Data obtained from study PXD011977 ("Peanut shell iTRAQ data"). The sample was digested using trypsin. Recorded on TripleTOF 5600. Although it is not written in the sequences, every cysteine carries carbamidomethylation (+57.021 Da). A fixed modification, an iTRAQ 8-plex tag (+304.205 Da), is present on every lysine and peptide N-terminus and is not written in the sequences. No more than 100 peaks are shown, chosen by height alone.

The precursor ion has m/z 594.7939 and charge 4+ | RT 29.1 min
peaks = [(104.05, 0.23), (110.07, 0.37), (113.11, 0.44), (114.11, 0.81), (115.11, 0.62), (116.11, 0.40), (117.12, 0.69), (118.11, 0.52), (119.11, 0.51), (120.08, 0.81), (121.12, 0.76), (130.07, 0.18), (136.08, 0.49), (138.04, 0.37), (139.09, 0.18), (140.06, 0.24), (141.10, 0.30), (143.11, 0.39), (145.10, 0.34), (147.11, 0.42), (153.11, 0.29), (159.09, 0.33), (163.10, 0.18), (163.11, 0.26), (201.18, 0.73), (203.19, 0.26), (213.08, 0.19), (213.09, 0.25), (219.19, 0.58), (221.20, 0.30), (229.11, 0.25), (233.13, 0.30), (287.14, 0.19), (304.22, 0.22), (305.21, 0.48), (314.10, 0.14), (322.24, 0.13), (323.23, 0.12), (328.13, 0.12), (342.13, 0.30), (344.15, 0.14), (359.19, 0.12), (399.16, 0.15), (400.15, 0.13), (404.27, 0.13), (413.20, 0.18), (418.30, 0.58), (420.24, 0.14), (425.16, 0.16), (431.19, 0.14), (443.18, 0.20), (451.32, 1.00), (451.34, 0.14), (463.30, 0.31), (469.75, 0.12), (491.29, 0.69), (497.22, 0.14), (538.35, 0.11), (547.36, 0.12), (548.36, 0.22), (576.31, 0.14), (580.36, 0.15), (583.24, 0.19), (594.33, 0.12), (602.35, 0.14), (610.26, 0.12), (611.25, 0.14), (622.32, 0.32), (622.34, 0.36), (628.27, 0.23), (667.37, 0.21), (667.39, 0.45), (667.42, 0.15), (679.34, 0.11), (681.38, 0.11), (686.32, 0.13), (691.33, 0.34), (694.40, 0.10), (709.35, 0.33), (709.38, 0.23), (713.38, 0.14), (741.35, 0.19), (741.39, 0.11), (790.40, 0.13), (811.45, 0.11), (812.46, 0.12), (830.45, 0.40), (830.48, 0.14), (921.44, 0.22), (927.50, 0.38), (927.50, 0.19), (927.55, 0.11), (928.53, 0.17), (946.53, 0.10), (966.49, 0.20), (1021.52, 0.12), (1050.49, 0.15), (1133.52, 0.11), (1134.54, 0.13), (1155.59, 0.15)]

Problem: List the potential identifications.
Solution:
#1 WMSPDETANIPYSEK (99%)

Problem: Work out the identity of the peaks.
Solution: 451.32 is y1; 580.36 is y2; 667.39 is y3; 830.45 is y4; 927.50 is y5; 491.29 is b1; 622.34 is b2; 709.38 is b3; 921.44 is b5; 1050.49 is b6; 812.46 is y4-H2O; 691.33 is b3-H2O; 1133.52 is b7-H2O; 463.30 is a1; 681.38 is a3; 287.14 is internal TAN; 342.13 is internal PDE; 443.18 is internal PDET; 104.05 is imm. M; 136.08 is imm. Y; 159.09 is imm. W; 305.21 is whole tag; 113.11 is reporter ion; 114.11 is reporter ion; 115.11 is reporter ion; 116.11 is reporter ion; 117.12 is reporter ion; 118.11 is reporter ion; 119.11 is reporter ion; 121.12 is reporter ion; 1134.54 is b7-H2O M+1

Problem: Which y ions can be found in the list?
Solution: y1, y2, y3, y4 and y5.

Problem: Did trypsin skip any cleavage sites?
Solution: None were missed.

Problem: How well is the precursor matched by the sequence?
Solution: The calculated value is m/z 594.8055, and the resulting error is -19.5 ppm.